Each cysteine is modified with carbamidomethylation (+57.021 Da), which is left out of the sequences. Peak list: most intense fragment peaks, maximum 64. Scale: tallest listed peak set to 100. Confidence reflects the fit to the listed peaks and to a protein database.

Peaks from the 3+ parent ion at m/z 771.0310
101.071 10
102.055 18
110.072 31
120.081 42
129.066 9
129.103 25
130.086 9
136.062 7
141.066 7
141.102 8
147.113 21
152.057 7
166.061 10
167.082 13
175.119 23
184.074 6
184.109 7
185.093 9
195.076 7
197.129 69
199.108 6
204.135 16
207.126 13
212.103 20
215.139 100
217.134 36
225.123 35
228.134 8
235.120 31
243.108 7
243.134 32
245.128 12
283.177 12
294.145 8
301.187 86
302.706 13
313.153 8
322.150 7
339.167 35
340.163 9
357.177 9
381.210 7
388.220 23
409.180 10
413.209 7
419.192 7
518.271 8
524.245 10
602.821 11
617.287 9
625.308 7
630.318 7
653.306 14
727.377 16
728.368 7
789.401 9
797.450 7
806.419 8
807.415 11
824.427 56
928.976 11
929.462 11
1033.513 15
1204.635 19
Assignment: ELNPFSSPHPTLS[Phospho]PPNQSPGK - 90% or ELNPFSSPHPT[Phospho]LSPPNQSPGK - 5%
Modified residues: phosphorylation on S13
Molecular formula: C99H152N27O35P
Theoretical neutral mass: 2310.0682 Da
Explained intensity: 76%
Precursor neutral mass: 2310.071 Da
Fragment annotation (top candidate): 215.139: a2, 301.187: y3, 824.427: y8, 120.081: imm. F, 217.134: PF-CO internal, 225.123: b2-H2O, 339.167: b3-H2O, 243.134: b2, 110.072: imm. H, 235.120: PH internal, 129.103: y1-H2O, 388.220: y4, 147.113: y1, 212.103: NP internal, 1204.635: y12-H3PO4, 102.055: a1, 727.377: y7, 204.135: y2, 653.306: PFSSPH internal, 207.126: PH-CO internal, 167.082: SP-H2O internal, 245.128: PF internal, 283.177: y3-H2O, 928.976: y18-H3PO4^2+, 602.821: y12-H3PO4^2+, 101.071: imm. Q, 409.180: SSPH internal, 524.245: PPNQS internal, 340.163: PNQ internal, 185.093: SP internal, 130.086: y1-NH3, 357.177: b3, 806.419: y8-H2O, 228.134: LN internal, 313.153: QSP internal, 322.150: SPH internal, 184.109: NP-CO internal, 243.108: NQ internal, 630.318: y6, 419.192: PFSS internal, 199.108: PT internal

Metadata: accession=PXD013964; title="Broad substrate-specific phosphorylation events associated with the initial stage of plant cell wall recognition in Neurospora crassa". Species: Neurospora crassa. Recorded for this sample: strain: FGSC 2489; genotype: wild type; medium: Vogel's salts, pre-grown on 2% sucrose; treatment: D-xylose; dose: 2 mM; time: 2 minute; extract: IMAC phosphopeptide enrichment. Instrument | Q Exactive.